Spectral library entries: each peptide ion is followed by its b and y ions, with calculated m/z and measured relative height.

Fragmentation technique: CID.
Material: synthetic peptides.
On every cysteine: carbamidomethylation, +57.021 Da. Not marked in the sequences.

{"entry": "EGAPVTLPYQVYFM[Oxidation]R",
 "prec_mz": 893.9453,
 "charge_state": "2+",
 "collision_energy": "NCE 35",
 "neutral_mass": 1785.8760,
 "m_z": [258.108,322.154,355.161,454.230,469.223,555.277,560.268,616.810,632.286,667.334,668.361,716.868,731.354,765.395,765.414,800.913,829.424,859.413,928.477,1022.476,1056.536,1119.529,1155.604,1232.613,1318.668,1333.661,1432.729,1465.736,1529.782,1612.772,1657.841],
 "rel": [1,1,1,5,3,2,1,1,17,1,13,1,3,49,49,3,1,3,1,2,2,100,3,13,2,16,1,1,1,1,1],
 "ion": ["b3","y2","b4","b5","y3","b6","y8^2","y9^2","y4","y10^2","b7","y11^2","y5","y12^2","b8","y13^2","y14^2","y6","b9","y7","b10","y8","b11","y9","b12","y10","y11","b13","y12","b14","y14"]}

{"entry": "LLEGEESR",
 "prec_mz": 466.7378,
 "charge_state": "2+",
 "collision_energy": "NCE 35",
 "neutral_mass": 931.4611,
 "m_z": [175.119,227.175,262.151,289.132,353.654,356.218,391.194,410.196,413.239,520.236,542.282,577.258,671.325,706.300,758.357,819.384],
 "rel": [1,34,5,1,4,9,5,4,1,4,2,34,2,100,1,5],
 "ion": ["y1","b2","y2","y5^2","y6^2","b3","y3","y7^2","b4","y4","b5","y5","b6","y6","b7","y7"]}

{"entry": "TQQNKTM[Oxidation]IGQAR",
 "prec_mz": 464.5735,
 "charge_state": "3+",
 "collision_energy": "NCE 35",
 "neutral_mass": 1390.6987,
 "m_z": [175.119,216.122,230.114,246.156,272.664,346.181,351.182,358.172,374.215,396.705,431.236,460.753,472.215,481.242,509.753,517.774,544.320,573.782,581.803,600.310,609.301,645.833,691.356,701.358,792.403,848.393,920.498,1018.499,1146.557],
 "rel": [1,1,16,1,1,1,1,1,2,4,19,1,3,2,1,18,9,19,100,1,1,2,1,1,1,1,1,1,1],
 "ion": ["y1","y4^2","b2","y2","y5^2","y6^2","b6^2","b3","y3","y7^2","y4","y8^2","b4","b8^2","b9^2","y9^2","y5","b10^2","y10^2","b5","b11^2","y11^2","y6","b6","y7","b7","y8","b9","b10"]}

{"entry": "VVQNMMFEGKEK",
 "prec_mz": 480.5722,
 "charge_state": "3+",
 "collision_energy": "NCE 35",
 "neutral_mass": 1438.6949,
 "m_z": [147.113,199.144,231.140,276.155,295.661,327.203,369.195,404.250,434.715,441.246,461.272,500.236,557.257,572.286,582.781,590.314,621.286,670.820,703.327,737.383,850.395,868.423,979.438,999.464,1113.507],
 "rel": [1,10,1,2,1,1,1,1,1,1,5,1,7,2,1,2,100,24,1,1,1,1,1,1,1],
 "ion": ["y1","b2","y4^2","y2","y5^2","b3","y6^2","y3","y7^2","b4","y4","y8^2","y9^2","b5","b10^2","y5","y10^2","y11^2","b6","y6","b7","y7","b8","y8","y9"]}

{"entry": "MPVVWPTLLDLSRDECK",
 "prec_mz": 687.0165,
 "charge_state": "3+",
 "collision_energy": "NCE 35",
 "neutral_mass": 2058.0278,
 "m_z": [229.101,276.110,307.143,328.169,354.161,397.677,427.237,436.186,454.219,511.732,568.274,613.317,675.340,707.314,710.369,723.867,794.346,811.417,812.432,816.906,866.440,876.953,907.430,915.975,924.501,964.501,1022.457,1135.541,1152.612,1349.673,1352.728,1446.726],
 "rel": [2,1,6,16,1,4,11,3,9,1,3,12,17,1,2,57,2,3,7,100,67,10,4,69,3,80,2,1,1,1,1,1],
 "ion": ["b2","y4^2","y2","b3","y5^2","y6^2","b4","y3","y7^2","y8^2","y9^2","b5","y11^2","y5","b6","y12^2","y6","b7","b14^2","y13^2","y14^2","b15^2","y7","y15^2","b8","y16^2","y8","y9","b10","y11","b12","y12"]}

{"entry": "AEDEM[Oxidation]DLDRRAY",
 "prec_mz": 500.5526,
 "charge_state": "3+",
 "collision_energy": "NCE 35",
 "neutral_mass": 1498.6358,
 "m_z": [182.081,201.087,205.113,253.118,283.164,316.114,397.219,445.157,454.733,528.251,546.219,565.320,592.192,592.772,624.270,650.285,659.788,680.347,707.219,714.807,793.432,820.303,908.458],
 "rel": [19,11,1,5,2,2,6,1,7,3,1,1,1,9,1,100,4,1,1,12,1,7,1],
 "ion": ["y1","b2","y3^2","y2","y4^2","b3","y6^2","b4","y7^2","y8^2","b9^2","y4","b5","y9^2","b10^2","y10^2","b11^2","y5","b6","y11^2","y6","b7","y7"]}

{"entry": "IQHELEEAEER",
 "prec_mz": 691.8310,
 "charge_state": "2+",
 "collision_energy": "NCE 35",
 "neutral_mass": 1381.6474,
 "m_z": [242.150,304.162,311.171,317.146,375.693,379.209,381.667,433.204,438.209,440.214,475.733,502.730,504.241,508.251,540.254,571.260,604.775,621.336,633.284,635.289,750.378,762.326,875.411,879.421,950.458,1004.453,1079.500,1141.512,1208.543,1269.571],
 "rel": [2,6,1,1,1,6,1,2,1,1,1,1,6,6,1,100,1,5,8,2,4,13,23,3,2,18,4,24,1,1],
 "ion": ["b2","y2","b5^2","y5^2","b6^2","b3","y6^2","y3","y7^2","b7^2","b8^2","y8^2","y4","b4","b9^2","y9^2","b10^2","b5","y5","y10^2","b6","y6","y7","b7","b8","y8","b9","y9","b10","y10"]}

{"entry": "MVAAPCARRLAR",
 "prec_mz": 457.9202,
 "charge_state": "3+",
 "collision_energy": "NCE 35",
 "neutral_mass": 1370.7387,
 "m_z": [175.119,180.124,231.116,246.156,258.174,302.153,336.225,359.240,373.190,429.210,451.759,470.243,500.285,507.260,515.341,535.804,571.322,599.321,620.856,630.274,671.442,701.311,742.479,857.412],
 "rel": [2,1,5,1,1,2,1,2,1,3,20,1,6,1,1,6,100,1,19,2,1,1,1,1],
 "ion": ["y1","y3^2","b2","y2","y4^2","b3","y5^2","y3","b4","b8^2","y7^2","b5","y8^2","b9^2","y4","y9^2","y10^2","b11^2","y11^2","b6","y5","b7","y6","b8"]}

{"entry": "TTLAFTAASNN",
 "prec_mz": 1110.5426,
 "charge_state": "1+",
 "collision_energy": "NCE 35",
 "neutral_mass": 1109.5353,
 "m_z": [316.187,334.136,387.224,405.173,476.210,534.292,577.258,635.340,706.377,724.326,777.414,795.363,864.446,908.447,978.489,1009.495],
 "rel": [1,2,4,5,17,6,43,16,55,45,100,31,47,24,75,1],
 "ion": ["b3","y3","b4","y4","y5","b5","y6","b6","b7","y7","b8","y8","b9","y9","b10","y10"]}

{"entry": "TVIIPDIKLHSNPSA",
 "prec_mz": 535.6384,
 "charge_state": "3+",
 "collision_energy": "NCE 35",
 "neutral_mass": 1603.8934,
 "m_z": [177.087,201.123,274.140,314.207,363.182,388.183,427.230,427.292,475.215,483.772,524.344,541.285,589.812,612.274,639.371,646.354,666.388,702.896,725.358,752.430,752.455,758.430,853.453,880.550,966.537,1178.616,1217.725],
 "rel": [1,11,1,2,1,1,2,2,1,14,1,1,12,1,1,12,1,100,1,2,2,6,1,1,1,1,1],
 "ion": ["y2","b2","y3","b3","y7^2","y4","y8^2","b4","y5","y9^2","b5","y10^2","y11^2","y6","b6","y12^2","b12^2","y13^2","y7","y14^2","b7","b14^2","y8","b8","y9","y11","b11"]}

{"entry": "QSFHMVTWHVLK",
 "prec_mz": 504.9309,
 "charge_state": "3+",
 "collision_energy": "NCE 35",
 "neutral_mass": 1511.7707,
 "m_z": [147.113,180.136,216.098,248.666,250.616,260.197,316.136,341.705,359.265,363.166,365.671,392.229,416.195,441.763,496.324,507.284,575.813,577.764,627.298,631.266,649.347,682.404,683.840,692.863,730.334,783.451,831.382,882.520,1013.560,1017.461],
 "rel": [7,1,3,9,1,16,5,19,19,2,7,35,7,16,42,23,13,7,13,11,35,42,36,27,3,100,1,24,3,1],
 "ion": ["y1","y3^2","b2","y4^2","b4^2","y2","b5^2","y5^2","y3","b3","b6^2","y6^2","b7^2","y7^2","y4","y8^2","y9^2","b9^2","b10^2","b5","y10^2","y5","b11^2","y11^2","b6","y6","b7","y7","y8","b8"]}